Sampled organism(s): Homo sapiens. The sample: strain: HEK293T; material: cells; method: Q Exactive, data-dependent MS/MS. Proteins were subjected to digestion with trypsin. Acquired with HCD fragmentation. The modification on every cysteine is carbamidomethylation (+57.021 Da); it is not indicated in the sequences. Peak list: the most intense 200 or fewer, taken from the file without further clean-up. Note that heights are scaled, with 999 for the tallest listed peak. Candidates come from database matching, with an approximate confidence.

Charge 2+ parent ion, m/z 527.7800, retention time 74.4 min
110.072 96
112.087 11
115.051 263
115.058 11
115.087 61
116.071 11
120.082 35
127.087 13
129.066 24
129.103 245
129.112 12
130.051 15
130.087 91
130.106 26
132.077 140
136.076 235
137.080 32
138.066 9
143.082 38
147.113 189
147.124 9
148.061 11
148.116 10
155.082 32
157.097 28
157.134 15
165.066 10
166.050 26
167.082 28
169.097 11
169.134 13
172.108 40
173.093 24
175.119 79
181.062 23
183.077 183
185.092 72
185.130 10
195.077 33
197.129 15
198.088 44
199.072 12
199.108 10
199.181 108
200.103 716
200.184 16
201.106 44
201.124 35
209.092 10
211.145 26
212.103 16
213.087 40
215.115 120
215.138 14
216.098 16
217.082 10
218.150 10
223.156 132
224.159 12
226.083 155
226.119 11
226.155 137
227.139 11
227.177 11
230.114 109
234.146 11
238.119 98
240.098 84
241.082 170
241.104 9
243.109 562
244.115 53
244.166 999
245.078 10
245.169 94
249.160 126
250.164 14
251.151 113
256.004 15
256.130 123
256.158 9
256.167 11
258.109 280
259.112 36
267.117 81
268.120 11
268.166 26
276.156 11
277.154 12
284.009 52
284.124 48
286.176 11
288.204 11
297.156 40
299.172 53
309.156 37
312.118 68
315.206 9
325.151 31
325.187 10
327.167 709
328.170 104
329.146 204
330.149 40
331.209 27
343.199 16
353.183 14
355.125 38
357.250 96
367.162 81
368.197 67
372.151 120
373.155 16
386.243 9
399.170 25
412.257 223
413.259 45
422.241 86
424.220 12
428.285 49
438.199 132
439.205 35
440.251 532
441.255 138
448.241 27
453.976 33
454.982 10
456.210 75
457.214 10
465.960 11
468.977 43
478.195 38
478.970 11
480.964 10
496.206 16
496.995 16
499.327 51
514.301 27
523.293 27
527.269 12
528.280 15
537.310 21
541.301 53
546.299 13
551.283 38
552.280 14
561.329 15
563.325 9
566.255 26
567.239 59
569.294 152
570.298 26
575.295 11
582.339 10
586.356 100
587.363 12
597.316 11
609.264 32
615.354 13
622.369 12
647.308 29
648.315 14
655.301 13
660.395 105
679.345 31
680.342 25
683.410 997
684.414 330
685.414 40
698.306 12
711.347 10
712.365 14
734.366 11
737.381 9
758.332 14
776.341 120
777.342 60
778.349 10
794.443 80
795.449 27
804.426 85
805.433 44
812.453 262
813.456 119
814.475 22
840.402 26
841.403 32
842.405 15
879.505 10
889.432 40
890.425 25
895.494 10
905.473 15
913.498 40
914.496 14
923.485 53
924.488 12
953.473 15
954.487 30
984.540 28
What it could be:
  (+43.01)-AQEPSAAIPK	99%
PTMs: carbamylation on the N-terminus
Precursor error: -0.0 ppm
Cleavages seen: 9 of 9
Protein match: Splicing factor 3A subunit 1 (SF3A1, Q15459)
Order not shown by the fragments: none
Peak identities: 115.051 [b1], 129.103 [y1-H2O], 130.087 [y1-NH3], 147.113 [y1], 148.116 [y1 13C], 212.103 [internal-SAA-H2O], 215.115 [a2], 226.083 [b2-NH3], 226.155 [y2-H2O], 227.139 [y2-NH3], 230.114 [internal-SAA], 238.119 [internal-PSA-H2O], 243.109 [b2], 244.115 [b2 13C], 244.166 [y2], 245.169 [y2 13C], 256.130 [internal-PSA], 256.167 [internal-AAI], 327.167 [internal-PSAA], 328.170 [internal-PSAA 13C], 343.199 [internal-SAAI], 355.125 [b3-NH3], 357.250 [y3], 372.151 [b3], 373.155 [b3 13C], 428.285 [y4], 440.251 [internal-PSAAI], 441.255 [internal-PSAAI 13C], 499.327 [y5], 586.356 [y6], 587.363 [y6 13C], 609.264 [b6-H2O], 683.410 [y7], 684.414 [y7 13C], 685.414 [y7 13C2], 698.306 [b7], 794.443 [y8-H2O], 795.449 [y8-H2O 13C], 812.453 [y8], 813.456 [y8 13C], 923.485 [y9-NH3], 924.488 [y9-NH3 13C]